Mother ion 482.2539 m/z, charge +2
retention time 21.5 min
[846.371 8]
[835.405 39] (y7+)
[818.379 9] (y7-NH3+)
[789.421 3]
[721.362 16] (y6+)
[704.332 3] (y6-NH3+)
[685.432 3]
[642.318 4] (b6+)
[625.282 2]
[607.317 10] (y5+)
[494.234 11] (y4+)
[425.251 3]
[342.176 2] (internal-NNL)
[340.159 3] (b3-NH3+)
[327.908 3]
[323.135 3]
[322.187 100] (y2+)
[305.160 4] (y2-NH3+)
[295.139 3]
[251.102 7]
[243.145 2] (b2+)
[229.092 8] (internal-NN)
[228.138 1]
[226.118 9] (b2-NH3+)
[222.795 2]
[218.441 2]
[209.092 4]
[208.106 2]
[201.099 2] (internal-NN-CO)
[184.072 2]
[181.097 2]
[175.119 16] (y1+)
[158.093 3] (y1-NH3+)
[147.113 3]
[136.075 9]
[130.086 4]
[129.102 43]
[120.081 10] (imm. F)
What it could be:
  KNNLGDFR (99%)
PTMs: none; Elemental formula: C41H66N14O13; Calculated monoisotopic mass: 962.4934 Da; Intensity explained: 70%; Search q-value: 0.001; Protein: Histidine triad nucleotide-binding protein 1 (PF3D7_0817500, Q7K6B1); Position in protein: 147-154; Protein's organism: Plasmodium falciparum; Stretches of unproven order: G5-D6

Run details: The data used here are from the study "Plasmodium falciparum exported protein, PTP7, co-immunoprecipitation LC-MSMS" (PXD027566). Taxon: Plasmodium falciparum 3D7. Conditions of this sample: material: infected red blood cells, mid-trophozoite stage; genotype: PTP7-GFP endogenous tag; treatment: GFP-Trap pull-down of PTP7-GFP; time: mid-trophozoite stage; medium: RPMI 1640 with human serum and AlbuMAX II, human red blood cells; extract: co-immunoprecipitation eluate (GFP-Trap). Digest: trypsin. The instrument used was Q Exactive HF.